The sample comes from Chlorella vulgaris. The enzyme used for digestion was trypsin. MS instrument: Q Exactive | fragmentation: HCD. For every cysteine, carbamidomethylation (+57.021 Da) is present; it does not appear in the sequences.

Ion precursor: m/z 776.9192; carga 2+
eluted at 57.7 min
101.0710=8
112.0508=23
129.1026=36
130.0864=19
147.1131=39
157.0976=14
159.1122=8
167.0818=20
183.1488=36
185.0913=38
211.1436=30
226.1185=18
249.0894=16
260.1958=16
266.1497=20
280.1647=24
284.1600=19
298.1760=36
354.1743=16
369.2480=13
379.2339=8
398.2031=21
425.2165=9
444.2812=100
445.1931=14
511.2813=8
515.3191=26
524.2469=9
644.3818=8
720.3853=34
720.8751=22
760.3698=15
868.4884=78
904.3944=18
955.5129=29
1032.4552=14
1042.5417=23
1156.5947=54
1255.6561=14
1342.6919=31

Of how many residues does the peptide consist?
It contains 15 residues.

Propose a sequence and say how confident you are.
LPSVNSSPQQAPSLK
Confidence in the match: 99%
Alternatives: n/a

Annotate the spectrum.
147.1131 (y1 +K); 260.1958 (y2 +L); 444.2812 (y4 +PS); 515.3191 (y5 +A); 868.4884 (y8 +PQQ); 955.5129 (y9 +S); 1042.5417 (y10 +S); 1156.5947 (y11 +N); 1255.6561 (y12 +V); 1342.6919 (y13 +S); 720.3853 (y14^2 +P); 211.1436 (b2 +LP); 298.1760 (b3 +S); 511.2813 (b5 +VN); 129.1026 (y1-H2O); 130.0864 (y1-NH3); 280.1647 (b3-H2O); 379.2339 (b4-H2O); 183.1488 (a2); 157.0976 (int. PS-CO); 167.0818 (int. PS-H2O); 185.0913 (int. PS); 226.1185 (int. PQ); 266.1497 (int. PSV-H2O); 284.1600 (int. PSV); 354.1743 (int. PQQ); 398.2031 (int. PSVN); 425.2165 (int. PQQA); 101.0710 (immonium Q)

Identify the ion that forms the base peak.
For m/z 444.2812, the assignment is y4: the last 4 residues (PSLK), charge 1+.

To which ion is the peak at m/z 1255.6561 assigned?
The peak at m/z 1255.6561 comes from y12, that is, the last 12 residues (VNSSPQQAPSLK), charge 1+.

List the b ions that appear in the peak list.
b2, b3 and b5.